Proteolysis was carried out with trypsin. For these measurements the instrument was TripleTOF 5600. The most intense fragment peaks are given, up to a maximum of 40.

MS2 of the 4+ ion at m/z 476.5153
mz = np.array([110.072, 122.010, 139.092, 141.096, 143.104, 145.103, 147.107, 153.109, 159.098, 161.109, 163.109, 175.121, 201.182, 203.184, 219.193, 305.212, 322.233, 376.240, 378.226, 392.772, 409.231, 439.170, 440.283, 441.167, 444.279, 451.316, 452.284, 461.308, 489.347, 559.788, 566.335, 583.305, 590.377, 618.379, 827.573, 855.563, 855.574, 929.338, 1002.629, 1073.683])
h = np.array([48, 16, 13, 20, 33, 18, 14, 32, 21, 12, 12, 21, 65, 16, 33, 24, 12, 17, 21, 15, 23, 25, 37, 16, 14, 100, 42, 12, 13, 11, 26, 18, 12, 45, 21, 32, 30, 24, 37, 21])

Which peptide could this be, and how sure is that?
[iTRAQ8plex]-RPLLAFAC[Methylthio]DDK[iTRAQ8plex] (very strong)

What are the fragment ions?
305.212 → cleaved tag
392.772 → b4++
451.316 → y1
461.308 → b1
566.335 → y2
827.573 → a5
855.574 → b5
1002.629 → b6
1073.683 → b7

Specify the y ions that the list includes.
y1 and y2.

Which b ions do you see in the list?
b1, b4, b5, b6 and b7.